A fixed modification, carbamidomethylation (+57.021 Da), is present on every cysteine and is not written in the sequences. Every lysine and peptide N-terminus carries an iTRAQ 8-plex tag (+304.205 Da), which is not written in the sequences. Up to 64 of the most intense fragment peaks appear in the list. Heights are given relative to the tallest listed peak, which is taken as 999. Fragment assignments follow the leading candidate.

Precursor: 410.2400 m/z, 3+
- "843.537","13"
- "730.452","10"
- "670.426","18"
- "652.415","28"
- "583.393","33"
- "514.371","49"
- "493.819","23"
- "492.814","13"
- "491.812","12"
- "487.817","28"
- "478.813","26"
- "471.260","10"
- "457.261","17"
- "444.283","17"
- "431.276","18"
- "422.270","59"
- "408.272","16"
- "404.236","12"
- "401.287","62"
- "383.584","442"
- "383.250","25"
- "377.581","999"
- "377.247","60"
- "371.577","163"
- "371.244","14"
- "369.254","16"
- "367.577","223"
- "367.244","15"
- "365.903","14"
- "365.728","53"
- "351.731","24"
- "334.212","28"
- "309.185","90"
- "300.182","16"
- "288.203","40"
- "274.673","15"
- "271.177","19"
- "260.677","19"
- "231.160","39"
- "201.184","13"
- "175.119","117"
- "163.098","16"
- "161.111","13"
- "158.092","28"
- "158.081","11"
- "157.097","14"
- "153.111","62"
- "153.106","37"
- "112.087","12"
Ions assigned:
112.087 → Imm-R-NH3
158.092 → y(1)-NH3
175.119 → y(1)
231.160 → b(1)^2
271.177 → y(2)-NH3
274.673 → b(2)^2
288.203 → y(2)
309.185 → b(3)-H3PO4^2
365.728 → b(4)-H3PO4^2
377.581 → precursor-H3PO4^3
401.287 → y(3)
404.236 → precursor-H2O^3
422.270 → b(5)-H3PO4^2
471.260 → b(5)^2
478.813 → b(6)-H3PO4^2
514.371 → y(4)
583.393 → y(5)-H3PO4
670.426 → y(6)-H3PO4
730.452 → b(4)-H3PO4
843.537 → b(5)-H3PO4
Proposed peptides:
#1 RSS[Phospho]LLLR (fair, 80%)
#2 RS[Phospho]SLLLR (speculative, 20%)

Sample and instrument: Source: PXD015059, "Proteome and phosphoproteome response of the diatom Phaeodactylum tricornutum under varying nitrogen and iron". Sample source (organism): Phaeodactylum tricornutum. Experimental condition: material: cells; fraction: fraction 1. The spectra were recorded on LTQ Orbitrap Velos.